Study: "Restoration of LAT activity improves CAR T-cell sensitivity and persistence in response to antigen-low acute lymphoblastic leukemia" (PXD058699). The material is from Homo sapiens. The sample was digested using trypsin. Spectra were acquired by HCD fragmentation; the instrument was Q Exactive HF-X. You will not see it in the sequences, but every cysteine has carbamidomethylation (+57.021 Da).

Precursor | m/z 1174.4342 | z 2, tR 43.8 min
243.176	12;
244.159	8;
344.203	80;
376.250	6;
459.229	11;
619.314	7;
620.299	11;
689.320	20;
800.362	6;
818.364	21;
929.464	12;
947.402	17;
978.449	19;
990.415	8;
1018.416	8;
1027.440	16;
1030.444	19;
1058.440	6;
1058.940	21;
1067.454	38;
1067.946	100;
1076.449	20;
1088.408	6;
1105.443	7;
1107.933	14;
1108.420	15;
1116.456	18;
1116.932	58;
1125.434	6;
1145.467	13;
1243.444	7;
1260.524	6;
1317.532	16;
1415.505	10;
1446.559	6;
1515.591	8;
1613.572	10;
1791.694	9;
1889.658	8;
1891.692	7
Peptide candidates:
1. QK[Label:2H(4)]FNDS[Phospho]EGDDT[Phospho]EETEDYR[Label:13C(6)] - 99%
Elemental formula: C82[13C]6H126[2H]4N24O47P2
Precursor error: +3.9 ppm
Source protein: Bcl-2-associated transcription factor 1 (BCLAF1, Q9NYF8)
Protein positions: 392-409
Species: Homo sapiens
Explained peaks: y2 344.203 | y6 818.364 | y5 689.320 | y8-H3PO4 1030.444 | y7 947.402 | y11-H3PO4 1317.532 | y9-H3PO4 1145.467 | b2-H2O 243.176 | y3 459.229 | b5-NH3 620.299 | y13-H3PO4 1613.572 | y11 1415.505 | b2-NH3 244.159 | b15 1889.658 | y9 1243.444 | b5-H2O 619.314 | y12-H3PO4 1446.559 | precursor-H3PO4²⁺ 1125.434 | y6-H2O 800.362